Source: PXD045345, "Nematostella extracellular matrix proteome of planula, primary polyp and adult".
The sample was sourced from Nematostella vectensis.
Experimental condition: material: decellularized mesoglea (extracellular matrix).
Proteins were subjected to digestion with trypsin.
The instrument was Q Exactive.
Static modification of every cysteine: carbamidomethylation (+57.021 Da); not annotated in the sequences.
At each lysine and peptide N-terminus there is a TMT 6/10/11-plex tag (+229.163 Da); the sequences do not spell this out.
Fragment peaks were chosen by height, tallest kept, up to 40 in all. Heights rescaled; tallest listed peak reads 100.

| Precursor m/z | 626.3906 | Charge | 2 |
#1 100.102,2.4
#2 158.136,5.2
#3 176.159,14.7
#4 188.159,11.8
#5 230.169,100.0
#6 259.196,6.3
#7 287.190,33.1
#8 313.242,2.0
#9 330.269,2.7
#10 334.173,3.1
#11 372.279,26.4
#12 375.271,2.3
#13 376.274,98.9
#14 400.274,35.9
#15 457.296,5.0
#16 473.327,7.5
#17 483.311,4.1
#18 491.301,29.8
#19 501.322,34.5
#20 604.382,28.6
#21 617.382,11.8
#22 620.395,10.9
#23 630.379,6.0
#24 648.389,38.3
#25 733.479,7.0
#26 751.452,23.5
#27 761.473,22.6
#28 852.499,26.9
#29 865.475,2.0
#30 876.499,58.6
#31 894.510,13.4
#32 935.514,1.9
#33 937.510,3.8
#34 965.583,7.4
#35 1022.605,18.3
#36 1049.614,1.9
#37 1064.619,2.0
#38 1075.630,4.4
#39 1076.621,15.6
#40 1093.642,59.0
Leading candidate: GLTFIDK [0.99]
Chemical formula: C53[13C]8H100N10[15N]2O15
Explained intensity: 78%
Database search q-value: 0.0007
From protein: Collagen alpha-3(VI) chain (NEMVEDRAFT_v1g213152, A7SJB7)
Protein's organism: Nematostella vectensis
Peaks accounted for:
  230.17 cleaved tag
  259.20 a1
  287.19 b1
  372.28 a2
  376.27 y1
  400.27 b2
  473.33 a3
  483.31 b3-18
  491.30 y2
  501.32 b3
  604.38 y3
  617.38 parent-18^2
  620.40 a4
  630.38 b4-18
  648.39 b4
  733.48 a5
  751.45 y4
  761.47 b5
  852.50 y5
  876.50 b6
  965.58 y6